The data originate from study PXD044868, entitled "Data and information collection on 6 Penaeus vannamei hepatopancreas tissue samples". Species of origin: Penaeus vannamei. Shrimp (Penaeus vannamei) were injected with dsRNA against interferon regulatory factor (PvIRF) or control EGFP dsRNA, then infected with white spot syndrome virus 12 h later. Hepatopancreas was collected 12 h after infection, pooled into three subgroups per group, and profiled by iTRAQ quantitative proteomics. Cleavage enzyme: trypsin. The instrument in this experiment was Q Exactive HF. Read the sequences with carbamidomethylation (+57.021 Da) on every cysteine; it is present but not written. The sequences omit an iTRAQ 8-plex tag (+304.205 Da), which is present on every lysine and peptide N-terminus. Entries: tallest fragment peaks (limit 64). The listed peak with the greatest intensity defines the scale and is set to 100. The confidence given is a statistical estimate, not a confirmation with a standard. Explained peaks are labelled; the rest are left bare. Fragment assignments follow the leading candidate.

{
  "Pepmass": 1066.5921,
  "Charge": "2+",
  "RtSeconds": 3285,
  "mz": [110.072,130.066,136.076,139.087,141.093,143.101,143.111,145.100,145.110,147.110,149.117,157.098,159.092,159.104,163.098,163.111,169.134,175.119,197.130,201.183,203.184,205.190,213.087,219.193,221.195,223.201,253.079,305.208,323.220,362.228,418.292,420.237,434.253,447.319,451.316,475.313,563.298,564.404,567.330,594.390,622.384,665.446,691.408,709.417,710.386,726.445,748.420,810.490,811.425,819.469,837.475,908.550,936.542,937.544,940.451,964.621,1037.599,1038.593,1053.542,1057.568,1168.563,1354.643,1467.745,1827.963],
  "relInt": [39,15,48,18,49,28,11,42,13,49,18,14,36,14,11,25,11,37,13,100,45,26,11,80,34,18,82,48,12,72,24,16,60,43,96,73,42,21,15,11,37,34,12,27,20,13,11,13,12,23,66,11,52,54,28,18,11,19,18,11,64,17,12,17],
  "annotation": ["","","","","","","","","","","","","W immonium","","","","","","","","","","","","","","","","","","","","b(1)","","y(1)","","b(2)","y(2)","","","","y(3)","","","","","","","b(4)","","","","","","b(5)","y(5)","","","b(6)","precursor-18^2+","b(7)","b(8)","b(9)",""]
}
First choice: EEFTELDWITLK
Estimated confidence: 0.99
Modified residues: only the fixed ones | Chemical formula: C85[13C]14H154N20[15N]2O29 | Theoretical neutral mass: 2131.1662 Da | Bonds covered: 10 of 11 | Source protein: Putative HIG1 domain family member 2A, mitochondrial (C7M84_006104, A0A3R7P4R5) | Organism: Penaeus vannamei | Measured neutral mass: 2131.170 Da | Order taken from the database: F3-T4